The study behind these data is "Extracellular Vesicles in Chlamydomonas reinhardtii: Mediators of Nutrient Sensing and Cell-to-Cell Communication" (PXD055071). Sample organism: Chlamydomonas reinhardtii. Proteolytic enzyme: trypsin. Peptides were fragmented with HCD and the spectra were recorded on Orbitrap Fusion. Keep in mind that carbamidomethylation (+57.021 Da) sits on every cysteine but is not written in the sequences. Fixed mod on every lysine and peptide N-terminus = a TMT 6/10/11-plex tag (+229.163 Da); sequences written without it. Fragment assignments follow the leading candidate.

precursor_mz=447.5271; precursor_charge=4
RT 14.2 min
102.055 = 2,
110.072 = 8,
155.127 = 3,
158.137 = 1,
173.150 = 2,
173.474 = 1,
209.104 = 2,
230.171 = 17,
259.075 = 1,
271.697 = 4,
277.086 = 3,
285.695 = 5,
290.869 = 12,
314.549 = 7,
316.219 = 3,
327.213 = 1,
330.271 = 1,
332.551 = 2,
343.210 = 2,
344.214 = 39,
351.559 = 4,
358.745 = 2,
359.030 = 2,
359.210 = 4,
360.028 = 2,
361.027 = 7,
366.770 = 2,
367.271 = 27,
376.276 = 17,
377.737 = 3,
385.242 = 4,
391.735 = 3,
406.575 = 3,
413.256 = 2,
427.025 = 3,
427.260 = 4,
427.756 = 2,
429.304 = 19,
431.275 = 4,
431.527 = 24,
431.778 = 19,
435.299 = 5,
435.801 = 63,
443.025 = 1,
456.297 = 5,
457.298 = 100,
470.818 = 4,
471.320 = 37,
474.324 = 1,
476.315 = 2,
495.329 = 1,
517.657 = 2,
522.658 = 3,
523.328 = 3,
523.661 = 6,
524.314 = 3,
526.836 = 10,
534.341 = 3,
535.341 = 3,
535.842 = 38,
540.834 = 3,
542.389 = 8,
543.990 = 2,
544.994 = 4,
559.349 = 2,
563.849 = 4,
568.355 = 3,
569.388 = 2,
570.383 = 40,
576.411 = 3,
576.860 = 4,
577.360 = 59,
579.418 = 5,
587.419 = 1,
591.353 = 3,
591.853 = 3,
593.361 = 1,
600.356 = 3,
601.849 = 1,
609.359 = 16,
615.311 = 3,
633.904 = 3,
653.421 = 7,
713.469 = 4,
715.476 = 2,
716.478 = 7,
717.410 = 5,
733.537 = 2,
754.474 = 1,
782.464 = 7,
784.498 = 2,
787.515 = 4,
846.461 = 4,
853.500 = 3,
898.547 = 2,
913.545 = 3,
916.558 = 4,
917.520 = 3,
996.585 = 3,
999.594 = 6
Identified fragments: 102.055 is imm E, 110.072 is imm H, 209.104 is int. AH, 230.171 is intact tag, 259.075 is int. M[+15.9949]E-H2O, 277.086 is int. M[+15.9949]E, 290.869 is y3+++, 314.549 is y4+++, 316.219 is a1, 344.214 is b1, 367.271 is y2++, 376.276 is y1, 406.575 is y6+++, 429.304 is a2, 431.527 is precursor-CH4SO++++, 431.778 is precursor-CH4SO++++ isotope, 435.801 is y3++, 443.025 is precursor-H2O++++, 457.298 is b2, 471.320 is y4++, 495.329 is int. HK, 526.836 is y5-H2O++, 535.842 is y5++, 542.389 is a3, 570.383 is b3, 577.360 is y6-CH4SO++, 600.356 is y6-H2O++, 609.359 is y6++, 653.421 is b4-CH4SO, 733.537 is y2, 782.464 is b5-CH4SO, 846.461 is b5, 853.500 is b6-CH4SO
Sequence: NLIM[+15.9949]EAHKK
Est. probability: 0.99
Mods: oxidation on M4
Theoretical neutral mass: 1786.0744 Da
Precursor mass error: +2.8 ppm
Explained intensity: 75%
Backbone bonds with an ion: 8 of 8
Observed mass: 1786.079 Da
Residues the ladder does not order: none